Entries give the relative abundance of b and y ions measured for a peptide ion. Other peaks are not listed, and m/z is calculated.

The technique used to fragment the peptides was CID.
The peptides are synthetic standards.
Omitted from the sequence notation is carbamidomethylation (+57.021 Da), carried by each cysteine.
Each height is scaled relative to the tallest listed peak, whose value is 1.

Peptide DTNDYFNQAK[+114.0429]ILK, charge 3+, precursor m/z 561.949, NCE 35
(217.082,0.06) <b(2)>
(260.197,0.03) <y(2)>
(343.732,0.02) <y(5)²⁺>
(373.281,0.05) <y(3)>
(407.761,0.02) <y(6)²⁺>
(446.152,0.03) <b(4)>
(464.782,0.07) <y(7)²⁺>
(538.317,0.12) <y(8)²⁺>
(609.215,0.03) <b(5)>
(615.419,0.05) <y(4)>
(619.848,0.17) <y(9)²⁺>
(656.284,0.02) <b(10)²⁺>
(677.362,0.16) <y(10)²⁺>
(686.456,0.06) <y(5)>
(712.826,0.03) <b(11)²⁺>
(734.383,1.00) <y(11)²⁺>
(756.284,0.02) <b(6)>
(769.368,0.01) <b(12)²⁺>
(784.907,0.02) <y(12)²⁺>
(814.515,0.02) <y(6)>

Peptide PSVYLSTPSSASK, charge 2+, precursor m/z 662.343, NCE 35
(234.145,0.03) <y(2)>
(284.160,0.14) <b(3)>
(288.653,0.02) <y(6)²⁺>
(339.177,0.02) <y(7)²⁺>
(382.693,0.05) <y(8)²⁺>
(392.214,0.02) <y(4)>
(447.224,0.17) <b(4)>
(479.246,0.03) <y(5)>
(520.767,0.08) <y(10)²⁺>
(560.308,0.25) <b(5)>
(570.301,0.02) <y(11)²⁺>
(576.299,0.42) <y(6)>
(613.817,0.08) <y(12)²⁺>
(647.340,0.16) <b(6)>
(677.346,0.24) <y(7)>
(748.388,0.06) <b(7)>
(764.378,1.00) <y(8)>
(845.440,0.01) <b(8)>
(877.463,0.52) <y(9)>
(932.472,0.02) <b(9)>
(1040.526,0.53) <y(10)>
(1090.542,0.02) <b(11)>
(1139.594,0.17) <y(11)>
(1177.573,0.05) <b(12)>
(1226.626,0.05) <y(12)>

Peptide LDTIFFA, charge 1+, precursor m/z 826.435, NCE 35
(237.123,0.01) <y(2)>
(330.166,0.11) <b(3)>
(384.192,0.05) <y(3)>
(443.250,0.16) <b(4)>
(497.276,0.04) <y(4)>
(590.318,0.55) <b(5)>
(598.324,0.03) <y(5)>
(713.350,0.02) <y(6)>
(737.387,1.00) <b(6)>

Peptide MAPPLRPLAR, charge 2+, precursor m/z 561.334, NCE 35
(175.119,0.10) <y(1)>
(203.085,0.01) <b(2)>
(246.156,0.04) <y(2)>
(300.138,0.02) <b(3)>
(306.701,0.03) <y(5)²⁺>
(359.240,0.01) <y(3)>
(382.218,0.04) <b(7)²⁺>
(411.769,0.04) <y(7)²⁺>
(438.760,0.02) <b(8)²⁺>
(456.293,0.14) <y(4)>
(460.295,1.00) <y(8)²⁺>
(474.278,0.02) <b(9)²⁺>
(495.814,0.15) <y(9)²⁺>
(510.274,0.02) <b(5)>
(612.394,0.02) <y(5)>
(666.376,0.07) <b(6)>
(763.428,0.04) <b(7)>
(822.531,0.04) <y(7)>
(876.512,0.04) <b(8)>
(919.584,0.10) <y(8)>
(947.549,0.23) <b(9)>

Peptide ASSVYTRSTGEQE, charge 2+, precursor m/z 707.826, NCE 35
(276.119,0.28) <y(2)>
(345.177,0.12) <b(4)>
(405.162,0.02) <y(3)>
(426.714,0.03) <b(8)²⁺>
(462.183,0.27) <y(4)>
(477.238,0.02) <b(9)²⁺>
(508.240,0.11) <b(5)>
(535.741,0.04) <y(9)²⁺>
(563.231,0.15) <y(5)>
(570.270,0.10) <b(11)²⁺>
(585.275,0.09) <y(10)²⁺>
(609.288,0.07) <b(6)>
(628.791,0.24) <y(11)²⁺>
(634.299,1.00) <b(12)²⁺>
(650.263,0.48) <y(6)>
(672.307,0.08) <y(12)²⁺>
(765.389,0.44) <b(7)>
(806.364,0.30) <y(7)>
(852.421,0.22) <b(8)>
(907.412,0.61) <y(8)>
(953.469,0.76) <b(9)>
(1010.490,0.18) <b(10)>
(1070.475,0.71) <y(9)>
(1139.533,0.63) <b(11)>
(1169.543,0.02) <y(10)>
(1256.575,0.04) <y(11)>
(1267.591,0.07) <b(12)>

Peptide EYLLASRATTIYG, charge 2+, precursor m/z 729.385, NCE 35
(239.103,0.29) <y(2)>
(352.187,0.09) <y(3)>
(406.197,0.03) <b(3)>
(452.748,0.01) <b(8)²⁺>
(453.234,0.15) <y(4)>
(503.272,0.01) <b(9)²⁺>
(519.281,0.04) <b(4)>
(526.790,0.07) <y(10)²⁺>
(553.796,0.11) <b(10)²⁺>
(554.282,0.13) <y(5)>
(583.332,0.05) <y(11)²⁺>
(590.318,0.08) <b(5)>
(610.338,0.72) <b(11)²⁺>
(625.319,0.05) <y(6)>
(664.864,0.07) <y(12)²⁺>
(677.350,0.11) <b(6)>
(691.869,0.92) <b(12)²⁺>
(781.420,0.05) <y(7)>
(833.452,0.08) <b(7)>
(868.452,0.12) <y(8)>
(904.489,0.19) <b(8)>
(939.489,0.11) <y(9)>
(1005.536,0.49) <b(9)>
(1052.573,0.07) <y(10)>
(1106.584,0.39) <b(10)>
(1165.658,0.03) <y(11)>
(1219.668,1.00) <b(11)>

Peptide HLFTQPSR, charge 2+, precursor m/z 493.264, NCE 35
(175.119,0.04) <y(1)>
(244.135,0.01) <y(4)²⁺>
(251.150,0.50) <b(2)>
(359.204,0.08) <y(3)>
(398.219,0.05) <b(3)>
(487.262,0.03) <y(4)>
(588.310,0.21) <y(5)>
(627.325,0.05) <b(5)>
(735.378,1.00) <y(6)>
(811.410,0.03) <b(7)>
(848.462,0.18) <y(7)>

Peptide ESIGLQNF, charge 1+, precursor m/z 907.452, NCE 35
(280.129,0.03) <y(2)>
(330.166,0.07) <b(3)>
(408.188,0.15) <y(3)>
(500.271,0.04) <b(5)>
(521.272,0.03) <y(4)>
(578.293,0.20) <y(5)>
(628.330,0.10) <b(6)>
(691.377,0.24) <y(6)>
(742.373,1.00) <b(7)>